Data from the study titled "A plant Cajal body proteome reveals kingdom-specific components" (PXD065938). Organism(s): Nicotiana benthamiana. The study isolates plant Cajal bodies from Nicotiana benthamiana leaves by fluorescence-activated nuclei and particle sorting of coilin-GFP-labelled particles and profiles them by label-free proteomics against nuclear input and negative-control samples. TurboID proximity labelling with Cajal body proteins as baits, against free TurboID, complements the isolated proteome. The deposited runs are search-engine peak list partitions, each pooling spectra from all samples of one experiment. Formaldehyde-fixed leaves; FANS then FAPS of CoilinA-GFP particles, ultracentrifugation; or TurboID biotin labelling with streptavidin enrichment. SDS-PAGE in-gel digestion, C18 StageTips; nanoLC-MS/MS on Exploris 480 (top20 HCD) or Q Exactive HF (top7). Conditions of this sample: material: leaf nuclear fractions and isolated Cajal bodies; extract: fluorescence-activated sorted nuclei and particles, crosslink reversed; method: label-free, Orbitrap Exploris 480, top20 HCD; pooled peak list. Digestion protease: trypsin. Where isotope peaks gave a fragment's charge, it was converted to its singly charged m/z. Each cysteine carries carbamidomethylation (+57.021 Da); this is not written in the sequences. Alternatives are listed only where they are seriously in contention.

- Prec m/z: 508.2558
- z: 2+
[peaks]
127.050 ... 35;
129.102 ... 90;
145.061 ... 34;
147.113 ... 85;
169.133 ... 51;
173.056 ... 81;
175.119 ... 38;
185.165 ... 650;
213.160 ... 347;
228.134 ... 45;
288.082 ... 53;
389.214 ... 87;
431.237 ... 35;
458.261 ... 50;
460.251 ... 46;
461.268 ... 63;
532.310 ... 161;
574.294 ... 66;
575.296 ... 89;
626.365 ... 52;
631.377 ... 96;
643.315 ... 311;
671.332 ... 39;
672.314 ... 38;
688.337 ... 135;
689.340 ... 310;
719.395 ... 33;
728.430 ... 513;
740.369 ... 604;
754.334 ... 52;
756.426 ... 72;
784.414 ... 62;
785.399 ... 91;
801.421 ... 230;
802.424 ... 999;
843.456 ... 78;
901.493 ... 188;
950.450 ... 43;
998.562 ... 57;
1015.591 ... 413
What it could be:
1. GDDPVASVQK [99%]
Monoisotopic mass: 1014.4982 Da; Precursor mass error: -1.1 ppm; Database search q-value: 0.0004; Observed mass: 1014.497 Da; Order not shown by the fragments: G1-D2, S7-Q9
Peak labels: {"y1+": 147.113, "y4+": 461.268, "y5+": 532.310, "y6+": 631.377, "y7+": 728.430, "y8+": 843.456, "b2+": 173.056, "b3+": 288.082, "y1-H2O+": 129.102, "a2+": 145.061}